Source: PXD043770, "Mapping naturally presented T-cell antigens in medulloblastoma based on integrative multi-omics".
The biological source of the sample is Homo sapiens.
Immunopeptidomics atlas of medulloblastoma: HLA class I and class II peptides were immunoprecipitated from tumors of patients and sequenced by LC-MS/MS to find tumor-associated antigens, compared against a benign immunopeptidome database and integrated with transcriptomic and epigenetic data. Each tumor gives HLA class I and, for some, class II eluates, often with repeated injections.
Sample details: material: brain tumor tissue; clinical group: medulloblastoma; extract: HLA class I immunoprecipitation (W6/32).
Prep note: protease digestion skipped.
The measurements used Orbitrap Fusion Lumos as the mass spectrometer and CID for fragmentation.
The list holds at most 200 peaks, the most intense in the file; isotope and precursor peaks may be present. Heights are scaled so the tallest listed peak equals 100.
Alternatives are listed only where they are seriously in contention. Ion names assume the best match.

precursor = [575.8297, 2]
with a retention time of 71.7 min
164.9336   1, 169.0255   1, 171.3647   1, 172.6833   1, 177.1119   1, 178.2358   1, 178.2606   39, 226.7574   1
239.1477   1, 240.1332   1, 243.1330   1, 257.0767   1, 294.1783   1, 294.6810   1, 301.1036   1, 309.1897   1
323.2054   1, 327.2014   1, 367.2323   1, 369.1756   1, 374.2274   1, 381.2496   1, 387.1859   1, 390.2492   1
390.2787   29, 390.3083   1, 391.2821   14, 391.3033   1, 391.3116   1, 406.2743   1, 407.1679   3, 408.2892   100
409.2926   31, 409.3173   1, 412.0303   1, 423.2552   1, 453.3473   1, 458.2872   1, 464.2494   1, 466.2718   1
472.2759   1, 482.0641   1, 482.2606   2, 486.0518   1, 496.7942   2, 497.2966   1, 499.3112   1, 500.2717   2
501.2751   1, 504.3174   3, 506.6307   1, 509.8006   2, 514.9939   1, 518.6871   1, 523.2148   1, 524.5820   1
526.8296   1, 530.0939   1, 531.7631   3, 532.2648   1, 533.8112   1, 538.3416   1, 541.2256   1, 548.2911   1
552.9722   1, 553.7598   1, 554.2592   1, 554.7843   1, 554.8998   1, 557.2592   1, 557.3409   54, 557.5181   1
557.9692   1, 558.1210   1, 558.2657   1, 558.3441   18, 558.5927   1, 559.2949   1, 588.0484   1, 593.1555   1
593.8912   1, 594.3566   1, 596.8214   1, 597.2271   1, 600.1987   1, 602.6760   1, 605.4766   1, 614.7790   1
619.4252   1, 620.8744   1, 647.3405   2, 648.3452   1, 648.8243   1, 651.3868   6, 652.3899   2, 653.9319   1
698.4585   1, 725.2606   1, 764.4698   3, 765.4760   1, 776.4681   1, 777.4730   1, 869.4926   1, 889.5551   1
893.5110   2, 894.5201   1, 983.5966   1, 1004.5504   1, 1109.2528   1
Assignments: y5 = 651.3868, y4 = 504.3174, y6 = 764.4698, b5 = 500.2717, y7 = 893.5110, b6 = 647.3405, b5-H2O = 482.2606, y5 iso1 = 652.3899, y8++ = 496.7942, y7 iso1 = 894.5201, y6 iso1 = 765.4760, b4 = 387.1859, y8++ iso1 = 497.2966, y6-NH3++ = 374.2274, b6 iso1 = 648.3452, a5 = 472.2759, b9 = 1004.5504, b5 iso1 = 501.2751, b4-H2O = 369.1756, b3-H2O = 240.1332, y2 = 294.1783
Best candidate: GTVEIFPIFK
Chance of being right: 90%
Next best: nothing close
PTMs: none | Formula: C57H87N11O14 | Theoretical neutral mass: 1149.6434 Da | Precursor mass error: +1.3 ppm | Precursor neutral mass: 1149.645 Da | Order not fixed by the main ion series: G1-T2, P7-I8